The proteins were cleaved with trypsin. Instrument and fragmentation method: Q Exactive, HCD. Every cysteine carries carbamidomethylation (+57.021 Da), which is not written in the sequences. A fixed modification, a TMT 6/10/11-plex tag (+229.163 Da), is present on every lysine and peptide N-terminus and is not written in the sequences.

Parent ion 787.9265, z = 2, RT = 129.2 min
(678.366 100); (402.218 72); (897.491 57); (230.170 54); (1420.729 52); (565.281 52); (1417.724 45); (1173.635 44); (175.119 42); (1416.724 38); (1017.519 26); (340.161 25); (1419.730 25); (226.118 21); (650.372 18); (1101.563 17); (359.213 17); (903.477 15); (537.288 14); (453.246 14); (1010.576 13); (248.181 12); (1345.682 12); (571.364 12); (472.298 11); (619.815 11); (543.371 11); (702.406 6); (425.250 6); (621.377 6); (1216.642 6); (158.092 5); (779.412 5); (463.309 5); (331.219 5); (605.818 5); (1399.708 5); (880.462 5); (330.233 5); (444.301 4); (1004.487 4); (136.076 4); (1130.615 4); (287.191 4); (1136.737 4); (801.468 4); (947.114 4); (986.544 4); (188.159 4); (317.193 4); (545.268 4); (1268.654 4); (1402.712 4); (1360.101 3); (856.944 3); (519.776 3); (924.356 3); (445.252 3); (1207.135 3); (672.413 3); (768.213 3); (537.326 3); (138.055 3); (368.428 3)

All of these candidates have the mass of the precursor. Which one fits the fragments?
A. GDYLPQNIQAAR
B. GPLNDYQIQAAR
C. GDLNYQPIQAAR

GDYLPQNIQAAR, choice A.

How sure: high
Annotation: y1 = 175.12 | y3 = 317.19 | y4 = 445.25 | y8 = 897.49 | y9 = 1010.58 | y10 = 1173.64 | b1 = 287.19 | b2 = 402.22 | b3 = 565.28 | b4 = 678.37 | b6 = 903.48 | b7 = 1017.52 | y1-NH3 = 158.09 | y8-NH3 = 880.46 | a3 = 537.29 | a4 = 650.37 | prec-NH3 2+ = 779.41 | int(PQ) = 226.12 | int(PQN) = 340.16 | int(LPQN) = 453.25 | immonium Y = 136.08 | cleaved tag = 230.17